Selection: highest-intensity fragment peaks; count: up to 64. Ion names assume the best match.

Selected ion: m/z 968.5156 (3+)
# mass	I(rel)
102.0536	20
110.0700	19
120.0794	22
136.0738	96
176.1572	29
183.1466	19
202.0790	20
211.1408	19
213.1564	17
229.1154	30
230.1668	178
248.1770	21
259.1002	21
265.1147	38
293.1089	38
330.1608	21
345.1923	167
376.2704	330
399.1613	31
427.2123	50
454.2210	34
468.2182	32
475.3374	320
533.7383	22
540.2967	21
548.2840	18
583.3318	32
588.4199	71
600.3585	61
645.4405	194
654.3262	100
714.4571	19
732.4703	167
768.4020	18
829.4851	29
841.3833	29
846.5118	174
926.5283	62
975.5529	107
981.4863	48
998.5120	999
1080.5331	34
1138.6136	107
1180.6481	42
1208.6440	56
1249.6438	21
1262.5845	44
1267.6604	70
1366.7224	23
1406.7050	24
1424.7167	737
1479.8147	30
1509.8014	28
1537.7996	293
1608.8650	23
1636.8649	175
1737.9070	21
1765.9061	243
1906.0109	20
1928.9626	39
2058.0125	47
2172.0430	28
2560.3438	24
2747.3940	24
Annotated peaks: 376.27 (y1+ +K(tmt)); 475.34 (y2+ +V); 588.42 (y3+ +I); 645.44 (y4+ +G); 732.47 (y5+ +S); 846.51 (y6+ +N); 975.55 (y7+ +E); 1138.61 (y8+ +Y); 1267.66 (y9+ +E); 1366.72 (y10+ +V); 1479.81 (y11+ +L); 1906.01 (y15+); 345.19 (b1+ +(tmt)-D); 600.36 (b3+ +VR); 998.51 (b6+ +PWD); 548.28 (b7++ +P); 1208.64 (b8+ +L); 1424.72 (b10+ +TD); 1537.80 (b11+ +L); 1636.86 (b12+ +V); 1765.91 (b13+ +E); 1928.96 (b14+ +Y); 2058.01 (b15+ +E); 2172.04 (b16+ +N); 714.46 (y5-H2O+); 829.49 (y6-NH3+); 1249.64 (y9-H2O+); 583.33 (b3-NH3+); 981.49 (b6-NH3+); 1406.71 (b10-H2O+); 1180.65 (a8+); 1509.80 (a11+); 1608.87 (a12+); 1737.91 (a13+); 183.15 (internal-PL-CO); 202.08 (internal-NS); 211.14 (internal-PL); 213.16 (internal-LV); 229.12 (internal-DL); 259.10 (internal-NSG); 265.11 (internal-EY-CO); 293.11 (internal-EY); 330.16 (internal-LTD); 399.16 (internal-PWD); 427.21 (internal-DPLT); 540.30 (internal-PLTDL); 102.05 (immonium E); 136.07 (immonium Y); 230.17 (cleaved tag)
Peptide matches:
1. (tmt)-DVRPWDPLTDLVEYENSGIVK(tmt) | fairly high, 90%
Modifications: a TMT 6/10/11-plex tag on the N-terminus and a TMT 6/10/11-plex tag on K21
Formula: C126[13C]8H209N29[15N]2O40
Calculated monoisotopic mass: 2902.5482 Da
Error: -8.0 ppm
Intensity explained: 91%
Cleavages seen: 16 of 20
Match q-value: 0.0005
Protein's organism: Nematostella vectensis

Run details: Sample organism: Nematostella vectensis. Recorded for this sample: material: decellularized mesoglea (extracellular matrix). Proteins were cut into peptides with trypsin. Instrument of acquisition: Q Exactive.